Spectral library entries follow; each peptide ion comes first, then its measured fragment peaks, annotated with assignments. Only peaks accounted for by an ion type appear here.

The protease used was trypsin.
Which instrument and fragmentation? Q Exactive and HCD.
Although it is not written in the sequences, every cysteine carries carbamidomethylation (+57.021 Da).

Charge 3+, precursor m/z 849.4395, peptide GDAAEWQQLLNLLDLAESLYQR
136.075 33 imm(Y)
157.132 8 internal LA-CO
158.091 5 y(1)-NH3
159.091 19 imm(W)
173.128 5 internal SL-CO
175.118 56 y(1)
183.112 5 internal SL-H2O
185.127 8 internal LA
200.138 33 internal LN-CO
201.086 12 internal AE
201.123 19 internal SL
228.133 36 internal LN
229.117 19 internal LD
242.149 8 internal QL
244.092 32 b(3)
258.108 5 internal DAA
272.123 7 internal AAE
286.148 12 y(2)-NH3
292.128 5 internal YQ
300.155 5 internal DLA
303.176 23 y(2)
315.127 18 b(4)
341.218 17 internal LLN
342.201 20 internal LLD
443.200 12 internal WQQ
444.167 23 b(5)
449.213 11 y(3)-NH3
456.243 13 internal NLLD
466.238 62 y(3)
579.324 34 y(4)
630.243 16 b(6)
666.354 79 y(5)
758.310 13 b(7)
777.384 10 y(6)-H2O
795.395 98 y(6)
866.433 100 y(7)
886.366 12 b(8)
979.518 44 y(8)
999.445 19 b(9)
1077.519 5 y(9)-NH3
1094.540 88 y(9)
1112.541 21 b(10)
1207.626 40 y(10)
1226.568 19 b(11)
1339.673 14 b(12)
1434.739 7 y(12)
Est. probability: 90%

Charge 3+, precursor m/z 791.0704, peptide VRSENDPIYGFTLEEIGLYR
175.118 64 y(1)
300.155 19 internal EIG
326.170 42 internal DPI
338.180 30 y(2)
451.266 19 y(3)
508.288 82 y(4)
621.370 45 y(5)
701.318 100 b(6)
750.415 53 y(6)
798.371 24 b(7)
879.454 82 y(7)
911.456 94 b(8)
992.539 48 y(8)
1074.520 29 b(9)
1093.580 80 y(9)
1131.541 31 b(10)
1297.677 34 y(11)
1460.732 23 y(12)
Est. probability: 99%

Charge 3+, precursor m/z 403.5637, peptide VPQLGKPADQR
70.066 100 imm(P)
72.081 51 imm(V)
84.045 11 imm(Q-NH3)
84.081 33 imm(K-NH3)
86.097 38 imm(L/I)
88.040 1 imm(D)
101.071 6 imm(Q)
112.087 1 imm(R-NH3)
141.102 2 internal PA-CO
157.108 1 y(1)-H2O
158.093 3 y(1)-NH3
169.097 2 internal PA
169.133 5 a(2)
175.119 22 y(1)
186.124 16 internal GK
197.129 5 b(2)
198.123 6 internal PQ-CO
226.119 16 internal PQ
226.155 4 internal KP
284.123 2 internal PAD
286.150 1 y(2)-NH3
293.651 9 y(5)^2
303.178 35 y(2)
339.204 1 internal PQL
370.540 4 y(10)^3
418.202 3 y(3)
442.752 3 y(8)^2
489.242 3 y(4)
497.777 2 y(9)-H2O^2
586.294 6 y(5)
Est. probability: 99%